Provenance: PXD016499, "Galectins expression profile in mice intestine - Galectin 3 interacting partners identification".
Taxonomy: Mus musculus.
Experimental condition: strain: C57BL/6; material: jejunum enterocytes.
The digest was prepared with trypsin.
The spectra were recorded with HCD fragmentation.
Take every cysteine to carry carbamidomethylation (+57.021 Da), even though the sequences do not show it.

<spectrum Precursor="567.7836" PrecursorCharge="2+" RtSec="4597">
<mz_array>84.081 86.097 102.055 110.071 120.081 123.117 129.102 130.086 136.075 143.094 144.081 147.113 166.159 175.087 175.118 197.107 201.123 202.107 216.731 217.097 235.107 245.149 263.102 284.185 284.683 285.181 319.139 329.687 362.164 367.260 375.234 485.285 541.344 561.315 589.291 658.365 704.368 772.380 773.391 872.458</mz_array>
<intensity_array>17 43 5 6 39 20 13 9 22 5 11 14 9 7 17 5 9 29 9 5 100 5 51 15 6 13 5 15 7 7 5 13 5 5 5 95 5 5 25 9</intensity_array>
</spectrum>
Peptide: DFVDPWTVR, 0.99
Mods: none; Elemental formula: C53H75N13O15; Calculated mass: 1133.5506 Da; Precursor mass error: +1.8 ppm; Matched intensity: 54%; Cleavages seen: 6 of 8; Protein: Tryptophan--tRNA ligase, cytoplasmic (Wars1, P32921); Protein's organism: Mus musculus; Measured neutral mass: 1133.553 Da; Residues whose order the peaks leave open: D1-F2, T7-V8
Assignments:
175.118: y1
375.234: y3
561.315: y4
658.365: y5
329.687: y5++
773.391: y6
872.458: y7
263.102: b2
235.107: a2
201.123: internal TV
120.081: Imm-F